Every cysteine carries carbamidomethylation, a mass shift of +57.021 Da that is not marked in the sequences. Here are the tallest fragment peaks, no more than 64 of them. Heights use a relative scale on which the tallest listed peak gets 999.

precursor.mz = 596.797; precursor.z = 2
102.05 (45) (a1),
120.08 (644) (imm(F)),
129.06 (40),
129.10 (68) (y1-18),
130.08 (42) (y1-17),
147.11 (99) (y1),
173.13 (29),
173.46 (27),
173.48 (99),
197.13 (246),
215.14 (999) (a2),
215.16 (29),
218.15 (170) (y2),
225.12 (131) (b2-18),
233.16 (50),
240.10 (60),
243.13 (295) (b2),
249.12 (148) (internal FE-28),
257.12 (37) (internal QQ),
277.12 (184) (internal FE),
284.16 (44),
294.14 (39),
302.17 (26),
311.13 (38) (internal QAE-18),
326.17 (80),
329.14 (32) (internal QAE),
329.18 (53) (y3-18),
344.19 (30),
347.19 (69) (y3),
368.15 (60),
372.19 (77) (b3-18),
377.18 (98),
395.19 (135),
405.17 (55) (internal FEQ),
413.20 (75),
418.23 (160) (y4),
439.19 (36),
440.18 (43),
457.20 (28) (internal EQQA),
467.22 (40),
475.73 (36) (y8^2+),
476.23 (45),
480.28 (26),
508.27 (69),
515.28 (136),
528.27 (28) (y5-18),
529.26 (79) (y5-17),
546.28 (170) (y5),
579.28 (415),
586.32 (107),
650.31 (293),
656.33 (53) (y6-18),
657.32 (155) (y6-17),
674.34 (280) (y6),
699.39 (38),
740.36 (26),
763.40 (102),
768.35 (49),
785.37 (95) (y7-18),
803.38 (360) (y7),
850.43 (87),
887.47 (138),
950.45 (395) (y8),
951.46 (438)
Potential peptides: {"ELFEQQAEAK": 0.99}
Chemical formula: C52H81N13O19; Calculated monoisotopic mass: 1191.5772 Da; Backbone bonds with an ion: 8 of 9; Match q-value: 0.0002; Protein: Lysine--tRNA ligase (H4Q32_000966, A0ABQ8MH29); Protein positions: 533-542
Probably co-isolated: EITSLAPSTM(+15.99)K (2+), giving y2 294.14, y3 395.19, y5 579.28, y6 650.31, y7 763.40, y8 850.43

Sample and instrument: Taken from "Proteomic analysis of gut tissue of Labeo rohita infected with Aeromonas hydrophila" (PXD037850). organism=Labeo rohita. Recorded for this sample: material: intestine tissue; treatment: vehicle (PBS injection); time: 48 hours post infection. Proteins were proteolysed with trypsin. Run on Orbitrap Fusion, fragmented with HCD.